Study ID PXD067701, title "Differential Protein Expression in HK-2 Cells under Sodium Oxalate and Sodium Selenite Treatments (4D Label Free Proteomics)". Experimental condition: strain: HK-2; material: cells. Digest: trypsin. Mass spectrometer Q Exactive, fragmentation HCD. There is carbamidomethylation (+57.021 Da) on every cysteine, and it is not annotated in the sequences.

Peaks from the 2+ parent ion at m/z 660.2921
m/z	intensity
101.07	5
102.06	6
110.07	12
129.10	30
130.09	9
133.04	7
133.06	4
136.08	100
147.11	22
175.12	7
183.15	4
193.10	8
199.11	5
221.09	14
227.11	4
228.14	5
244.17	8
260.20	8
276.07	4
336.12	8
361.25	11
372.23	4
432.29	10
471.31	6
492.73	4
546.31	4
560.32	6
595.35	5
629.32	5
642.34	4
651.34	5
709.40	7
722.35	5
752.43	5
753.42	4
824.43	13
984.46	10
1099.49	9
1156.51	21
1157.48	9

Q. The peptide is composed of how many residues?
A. 11 residues.

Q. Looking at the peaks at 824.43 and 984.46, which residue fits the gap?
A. The spacing comes out at 160.03. That corresponds to cysteine (C) with carbamidomethylation, residue mass 160.03.

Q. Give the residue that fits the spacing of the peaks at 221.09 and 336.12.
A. A difference of 115.03 is observed; it matches aspartate (D), residue mass 115.03.

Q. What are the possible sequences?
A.
- YGDCDNYATLK - very strong

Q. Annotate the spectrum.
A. 129.10: y1-H2O, 130.09: y1-NH3, 133.04: imm(C(cam)), 136.08: imm(Y), 147.11: y1, 193.10: a2, 221.09: b2, 260.20: y2, 276.07: DC internal, 336.12: b3, 361.25: y3, 432.29: y4, 492.73: y8(2+), 595.35: y5, 709.40: y6, 824.43: y7, 984.46: y8, 1099.49: y9, 1156.51: y10